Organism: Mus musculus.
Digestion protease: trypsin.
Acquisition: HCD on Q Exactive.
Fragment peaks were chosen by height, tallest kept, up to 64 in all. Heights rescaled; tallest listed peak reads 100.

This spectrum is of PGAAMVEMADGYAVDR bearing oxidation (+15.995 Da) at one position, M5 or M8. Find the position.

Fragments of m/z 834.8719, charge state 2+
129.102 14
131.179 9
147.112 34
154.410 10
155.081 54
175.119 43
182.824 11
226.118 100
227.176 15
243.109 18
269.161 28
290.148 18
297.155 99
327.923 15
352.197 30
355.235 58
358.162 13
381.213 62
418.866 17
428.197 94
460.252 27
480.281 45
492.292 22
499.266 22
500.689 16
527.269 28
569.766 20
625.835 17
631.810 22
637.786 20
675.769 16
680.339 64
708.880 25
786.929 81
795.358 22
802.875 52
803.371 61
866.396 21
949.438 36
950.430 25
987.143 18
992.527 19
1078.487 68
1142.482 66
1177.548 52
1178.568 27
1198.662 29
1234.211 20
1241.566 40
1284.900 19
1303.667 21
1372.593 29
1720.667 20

The answer is M8, corresponding to PGAAMVEM[Oxidation]ADGYAVDR. Fits M8, not M5: b5 at 428.197, y10 at 1142.482 and y11 at 1241.566.

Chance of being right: 99%
Annotated peaks: 175.119 y1, 290.148 y2, 460.252 y4, 680.339 y6, 795.358 y7, 866.396 y8, 1142.482 y10, 1241.566 y11, 1372.593 y12, 155.081 b2, 226.118 b3, 297.155 b4, 428.197 b5, 527.269 b6, 949.438 y9-CH4SO, 1078.487 y10-CH4SO, 1177.548 y11-CH4SO, 269.161 a4, 802.875 p-CH4SO^2, 803.371 p-CH4SO^2 M+1